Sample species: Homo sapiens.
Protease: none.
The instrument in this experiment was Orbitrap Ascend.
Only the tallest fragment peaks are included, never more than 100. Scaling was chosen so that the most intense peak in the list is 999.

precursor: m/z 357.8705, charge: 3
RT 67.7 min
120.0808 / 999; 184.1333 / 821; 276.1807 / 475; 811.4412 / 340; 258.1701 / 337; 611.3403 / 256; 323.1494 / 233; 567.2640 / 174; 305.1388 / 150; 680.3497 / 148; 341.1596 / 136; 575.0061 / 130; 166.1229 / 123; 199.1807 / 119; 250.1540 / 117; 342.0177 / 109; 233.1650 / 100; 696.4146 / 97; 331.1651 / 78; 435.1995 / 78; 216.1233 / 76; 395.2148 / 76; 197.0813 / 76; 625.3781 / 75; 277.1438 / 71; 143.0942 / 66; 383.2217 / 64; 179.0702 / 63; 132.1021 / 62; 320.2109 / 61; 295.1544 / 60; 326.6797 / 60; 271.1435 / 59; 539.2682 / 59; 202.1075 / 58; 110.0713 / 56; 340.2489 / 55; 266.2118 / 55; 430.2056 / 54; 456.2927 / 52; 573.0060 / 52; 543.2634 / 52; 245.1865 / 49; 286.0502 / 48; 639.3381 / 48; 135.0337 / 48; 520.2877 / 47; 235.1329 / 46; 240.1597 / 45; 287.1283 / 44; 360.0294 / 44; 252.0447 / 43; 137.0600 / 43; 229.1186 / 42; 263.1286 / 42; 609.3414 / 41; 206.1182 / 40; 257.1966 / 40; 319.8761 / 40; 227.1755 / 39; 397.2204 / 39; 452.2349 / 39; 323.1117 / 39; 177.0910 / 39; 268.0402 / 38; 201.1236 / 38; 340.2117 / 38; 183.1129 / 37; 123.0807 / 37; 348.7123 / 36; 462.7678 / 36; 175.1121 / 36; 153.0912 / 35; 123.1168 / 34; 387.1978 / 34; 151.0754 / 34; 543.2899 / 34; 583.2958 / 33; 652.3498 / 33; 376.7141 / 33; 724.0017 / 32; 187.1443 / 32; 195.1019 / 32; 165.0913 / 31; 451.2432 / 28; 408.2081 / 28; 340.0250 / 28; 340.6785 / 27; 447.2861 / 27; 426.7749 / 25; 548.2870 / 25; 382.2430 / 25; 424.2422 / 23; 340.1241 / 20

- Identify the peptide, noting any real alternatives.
  FLDASRHIL
ID confidence: 99%

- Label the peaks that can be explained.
  - 132.1021: y1
- 245.1865: y2
- 382.2430: y3
- 625.3781: y5
- 696.4146: y6
- 348.7123: y6^2+
- 811.4412: y7
- 462.7678: y8^2+
- 227.1755: y2-H2O
- 397.2204: y7-H2O^2+
- 233.1650: a2
- 430.2056: int(DASR)
- 452.2349: int(ASRH)
- 110.0713: immonium H
- 120.0808: immonium F

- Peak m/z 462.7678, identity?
  It is y8^2+ at m/z 462.7678: the last 8 residues (LDASRHIL), charge 2+.